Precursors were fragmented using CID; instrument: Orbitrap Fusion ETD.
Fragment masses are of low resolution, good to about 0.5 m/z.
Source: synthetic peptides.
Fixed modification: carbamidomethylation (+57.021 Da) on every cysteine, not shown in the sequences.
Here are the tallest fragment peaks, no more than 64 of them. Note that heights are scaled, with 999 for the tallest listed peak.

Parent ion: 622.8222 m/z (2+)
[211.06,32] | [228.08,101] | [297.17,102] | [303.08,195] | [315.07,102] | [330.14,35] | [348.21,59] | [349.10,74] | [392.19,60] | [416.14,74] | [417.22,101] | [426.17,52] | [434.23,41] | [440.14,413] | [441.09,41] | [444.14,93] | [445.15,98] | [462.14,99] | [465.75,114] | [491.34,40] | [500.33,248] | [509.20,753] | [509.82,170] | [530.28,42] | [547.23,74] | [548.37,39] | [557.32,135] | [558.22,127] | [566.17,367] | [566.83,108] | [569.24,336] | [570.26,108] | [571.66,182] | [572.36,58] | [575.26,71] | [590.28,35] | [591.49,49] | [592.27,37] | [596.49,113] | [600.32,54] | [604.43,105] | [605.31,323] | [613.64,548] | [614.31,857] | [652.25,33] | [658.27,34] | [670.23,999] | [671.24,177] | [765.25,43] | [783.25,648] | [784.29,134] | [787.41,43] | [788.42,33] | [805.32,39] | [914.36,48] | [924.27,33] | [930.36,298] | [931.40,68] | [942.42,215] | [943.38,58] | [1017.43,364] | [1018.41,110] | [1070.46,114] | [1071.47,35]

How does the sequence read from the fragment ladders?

Taking the precursor at m/z 622.8222 with its charge of 2+, we get a neutral mass of 1243.630 Da.

y series, reading in from the C-terminus, initial value water plus a proton (19.018):
y2 303.08: +284.06 = possibly F + H, or H + M(+15.99), or K/Q + R
y3 440.14: +137.06 = H
y4 569.24: +129.10 = E
y5 670.23: +100.99 = T
y6 783.25: +113.02 = L/I
y7 930.36: +147.11 = F
y8 1017.43: +87.07 = S
From: last y ion; to: whole peptide (MH+); difference: 227.21 = possibly A + R, or K/Q + V, or L/I + N

b ladder, starting at 1.007 for a proton, read from the N-terminus:
b2 228.08: +227.07 = possibly A + R, or K/Q + V, or L/I + N
b3 315.07: +86.99 = S
b4 462.14: +147.07 = F
b5 575.26: +113.12 = L/I
b7 805.32: +230.06 = possibly D + D, or E + T, or M + V
b8 942.42: +137.10 = H
b9 1070.46: +128.04 = K/Q
Final b -> MH+ less water: 156.17 = R

Reading, N- to C-terminus: [227.07]SFLTEH(K/Q)R (unresolved stretches are given as masses). Read L as L or I.

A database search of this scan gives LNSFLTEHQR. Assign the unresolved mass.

227.07 Da is LN, whose residues add up to 227.127.
Calculated mass 1243.631 Da; observed 1243.630 Da.

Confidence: 0.99
Annotated peaks: {"y2": 303.08, "y3": 440.14, "y4": 569.24, "y5": 670.23, "y6": 783.25, "y6++": 392.19, "y7": 930.36, "y7++": 465.75, "y8": 1017.43, "y8++": 509.20, "y9++": 566.17, "b2": 228.08, "b3": 315.07, "b4": 462.14, "b5": 575.26, "b7": 805.32, "b8": 942.42, "b9": 1070.46, "y5-H2O": 652.25, "y6-H2O": 765.25, "y8-H2O++": 500.33, "b2-NH3": 211.06, "b3-H2O": 297.17, "b4-H2O": 444.14, "b4-NH3": 445.15, "b6-H2O": 658.27, "b7-H2O": 787.41, "a4": 434.23, "a5": 547.23, "a8": 914.36, "y9-H2O++ or b5-H2O": 557.32, "precursor-H2O++": 613.64, "y3 M+1": 441.09, "y4 M+1": 570.26, "y5 M+1": 671.24, "y6 M+1": 784.29, "y7 M+1": 931.40, "b8 M+1": 943.38, "y8 M+1": 1018.41, "b9 M+1": 1071.47}